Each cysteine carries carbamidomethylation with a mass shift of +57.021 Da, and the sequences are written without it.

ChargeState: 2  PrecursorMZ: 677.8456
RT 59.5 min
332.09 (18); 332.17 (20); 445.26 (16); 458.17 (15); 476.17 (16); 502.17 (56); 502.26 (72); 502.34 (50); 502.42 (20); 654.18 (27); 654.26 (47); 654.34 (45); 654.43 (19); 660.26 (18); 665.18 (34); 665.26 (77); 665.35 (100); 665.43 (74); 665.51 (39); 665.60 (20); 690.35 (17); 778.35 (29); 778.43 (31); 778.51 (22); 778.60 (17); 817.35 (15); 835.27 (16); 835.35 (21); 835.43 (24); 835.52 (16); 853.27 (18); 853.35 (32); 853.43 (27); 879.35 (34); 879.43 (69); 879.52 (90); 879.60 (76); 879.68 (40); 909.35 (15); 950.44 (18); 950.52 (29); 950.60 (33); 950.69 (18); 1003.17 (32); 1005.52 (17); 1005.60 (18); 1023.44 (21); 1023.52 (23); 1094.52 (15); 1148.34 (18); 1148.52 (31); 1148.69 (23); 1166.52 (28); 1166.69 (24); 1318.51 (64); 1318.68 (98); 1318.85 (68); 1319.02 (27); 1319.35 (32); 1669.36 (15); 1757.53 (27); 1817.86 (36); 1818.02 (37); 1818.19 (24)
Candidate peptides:
- STDTATLYGLANK | 99%
Modifications: none
Calculated mass: 1353.6776 Da
Precursor error: -0.7 ppm
Intensity explained: 25%
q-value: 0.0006
Protein: Lipoprotein (TS59_0548, A0AAE2JSU1)
Position in protein: 115-127
Cleavage: one end was not made by the enzyme
Order not fixed by the main ion series: S1-T2, D3-T4, N12-K13
Assignments:
332.09 (18) ?; 332.17 (20) y3; 445.26 (16) y4; 458.17 (15) b5-H2O; 476.17 (16) b5; 502.17 (56) ?; 502.26 (72) y5; 502.34 (50) ?; 502.42 (20) ?; 654.18 (27) ?; 654.26 (47) ?; 654.34 (45) ?; 654.43 (19) ?; 660.26 (18) ?; 665.18 (34) ?; 665.26 (77) ?; 665.35 (100) y6; 665.43 (74) ?; 665.51 (39) ?; 665.60 (20) ?; 690.35 (17) b7; 778.35 (29) ?; 778.43 (31) y7; 778.51 (22) ?; 778.60 (17) ?; 817.35 (15) ?; 835.27 (16) ?; 835.35 (21) ?; 835.43 (24) b8-H2O; 835.52 (16) ?; 853.27 (18) ?; 853.35 (32) b8; 853.43 (27) ?; 879.35 (34) ?; 879.43 (69) ?; 879.52 (90) y8; 879.60 (76) ?; 879.68 (40) ?; 909.35 (15) ?; 950.44 (18) ?; 950.52 (29) ?; 950.60 (33) y9; 950.69 (18) ?; 1003.17 (32) ?; 1005.52 (17) ?; 1005.60 (18) b10-H2O; 1023.44 (21) ?; 1023.52 (23) b10; 1094.52 (15) b11; 1148.34 (18) ?; 1148.52 (31) ?; 1148.69 (23) ?; 1166.52 (28) y11; 1166.69 (24) ?; 1318.51 (64) ?; 1318.68 (98) ?; 1318.85 (68) ?; 1319.02 (27) ?; 1319.35 (32) ?; 1669.36 (15) ?; 1757.53 (27) ?; 1817.86 (36) ?; 1818.02 (37) ?; 1818.19 (24) ?

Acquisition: Organisms in this study: Mycoplasmoides genitalium G37 and Mycoplasma mycoides subsp. capri str. GM12. The sample was digested using trypsin. The peptides were measured on LTQ Orbitrap Velos Pro. The fragment scans are low resolution (about ±0.5 m/z).